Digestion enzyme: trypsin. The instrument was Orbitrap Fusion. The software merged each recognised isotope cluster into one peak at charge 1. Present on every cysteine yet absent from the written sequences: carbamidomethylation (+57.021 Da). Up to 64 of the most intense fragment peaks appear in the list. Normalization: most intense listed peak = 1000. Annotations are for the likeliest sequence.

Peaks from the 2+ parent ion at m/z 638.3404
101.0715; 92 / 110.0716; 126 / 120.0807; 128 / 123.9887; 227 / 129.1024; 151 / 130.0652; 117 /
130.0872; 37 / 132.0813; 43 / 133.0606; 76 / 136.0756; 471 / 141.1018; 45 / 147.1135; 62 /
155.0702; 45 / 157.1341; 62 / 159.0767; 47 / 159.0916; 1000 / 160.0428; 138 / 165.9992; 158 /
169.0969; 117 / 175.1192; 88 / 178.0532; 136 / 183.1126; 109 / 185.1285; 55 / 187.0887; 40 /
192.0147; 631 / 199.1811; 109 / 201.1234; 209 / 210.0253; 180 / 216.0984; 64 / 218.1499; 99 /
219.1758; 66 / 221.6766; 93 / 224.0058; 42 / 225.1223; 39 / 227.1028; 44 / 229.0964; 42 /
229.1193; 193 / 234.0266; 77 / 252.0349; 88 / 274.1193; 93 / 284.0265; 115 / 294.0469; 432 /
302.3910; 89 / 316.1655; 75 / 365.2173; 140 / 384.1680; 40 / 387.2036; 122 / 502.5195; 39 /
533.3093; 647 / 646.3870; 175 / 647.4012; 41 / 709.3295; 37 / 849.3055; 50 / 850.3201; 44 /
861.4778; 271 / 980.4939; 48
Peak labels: 147.11: y_1, 218.15: y_2, 365.22: y_3, 533.31: y_5, 646.39: y_6, 861.48: y_8, 229.12: b_2, 129.10: y_1-18, 130.09: y_1-17, 201.12: a_2, 387.20: a_3, 316.17: int. PAF, 101.07: imm Q, 120.08: imm F, 159.09: imm W
Match: LDWSQIPAFAK
Probability: 0.99
Modified residues: none
Calculated monoisotopic mass: 1274.6659 Da
Share of listed intensity explained: 42%
Bonds covered: 7 of 10
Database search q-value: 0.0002
Order not shown by the fragments: L1-D2, S4-Q5, P7-A8